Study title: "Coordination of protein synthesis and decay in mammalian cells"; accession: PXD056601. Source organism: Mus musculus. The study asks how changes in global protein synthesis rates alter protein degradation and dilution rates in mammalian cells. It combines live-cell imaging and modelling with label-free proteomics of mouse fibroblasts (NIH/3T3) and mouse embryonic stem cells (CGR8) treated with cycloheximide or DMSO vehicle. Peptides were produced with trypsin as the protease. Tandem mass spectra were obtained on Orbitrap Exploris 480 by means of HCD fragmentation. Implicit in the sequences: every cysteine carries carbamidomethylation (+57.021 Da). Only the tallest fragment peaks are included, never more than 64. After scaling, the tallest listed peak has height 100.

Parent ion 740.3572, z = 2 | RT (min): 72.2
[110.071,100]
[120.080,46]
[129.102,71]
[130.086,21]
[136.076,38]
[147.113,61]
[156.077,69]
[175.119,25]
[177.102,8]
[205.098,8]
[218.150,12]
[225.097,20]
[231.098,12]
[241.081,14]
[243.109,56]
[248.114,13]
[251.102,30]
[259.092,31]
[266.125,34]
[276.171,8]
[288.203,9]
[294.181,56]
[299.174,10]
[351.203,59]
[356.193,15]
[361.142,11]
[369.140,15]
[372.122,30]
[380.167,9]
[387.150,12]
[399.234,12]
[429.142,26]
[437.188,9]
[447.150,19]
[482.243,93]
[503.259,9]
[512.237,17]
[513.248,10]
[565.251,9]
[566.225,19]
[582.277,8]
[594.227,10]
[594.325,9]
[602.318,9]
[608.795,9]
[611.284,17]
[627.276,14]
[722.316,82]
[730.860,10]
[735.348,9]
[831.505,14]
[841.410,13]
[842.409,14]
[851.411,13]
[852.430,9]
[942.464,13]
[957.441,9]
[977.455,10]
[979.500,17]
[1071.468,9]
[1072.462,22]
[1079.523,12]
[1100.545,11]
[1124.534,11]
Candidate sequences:
#1 GAHNGQGLGNAFLSH - 0.99
Precursor error: -1.1 ppm | Explained intensity: 31% | Cleavages seen: 9 of 14 | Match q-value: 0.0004 | Taxon: Mus musculus | Observed mass: 1478.700 Da | Cleavage: one end was not made by the enzyme | Stretches of unproven order: G1-H3, G7-L8, G9-A11
Peak labels:
[110.071,100] "imm(H)"
[120.080,46] "imm(F)"
[129.102,71] "none"
[130.086,21] "none"
[136.076,38] "none"
[147.113,61] "none"
[156.077,69] "y1"
[175.119,25] "none"
[177.102,8] "none"
[205.098,8] "none"
[218.150,12] "none"
[225.097,20] "y2-H2O"
[231.098,12] "none"
[241.081,14] "none"
[243.109,56] "y2"
[248.114,13] "b3-H2O"
[251.102,30] "none"
[259.092,31] "none"
[266.125,34] "b3"
[276.171,8] "none"
[288.203,9] "none"
[294.181,56] "none"
[299.174,10] "QGL internal"
[351.203,59] "none"
[356.193,15] "y3"
[361.142,11] "none"
[369.140,15] "none"
[372.122,30] "none"
[380.167,9] "b4"
[387.150,12] "none"
[399.234,12] "none"
[429.142,26] "none"
[437.188,9] "b5"
[447.150,19] "none"
[482.243,93] "none"
[503.259,9] "y4"
[512.237,17] "none"
[513.248,10] "none"
[565.251,9] "b6"
[566.225,19] "none"
[582.277,8] "none"
[594.227,10] "none"
[594.325,9] "none"
[602.318,9] "none"
[608.795,9] "none"
[611.284,17] "none"
[627.276,14] "none"
[722.316,82] "none"
[730.860,10] "none"
[735.348,9] "b8"
[831.505,14] "none"
[841.410,13] "y8-NH3"
[842.409,14] "y8-NH3 isotope"
[851.411,13] "none"
[852.430,9] "none"
[942.464,13] "none"
[957.441,9] "none"
[977.455,10] "b11"
[979.500,17] "none"
[1071.468,9] "none"
[1072.462,22] "none"
[1079.523,12] "none"
[1100.545,11] "y11"
[1124.534,11] "b12"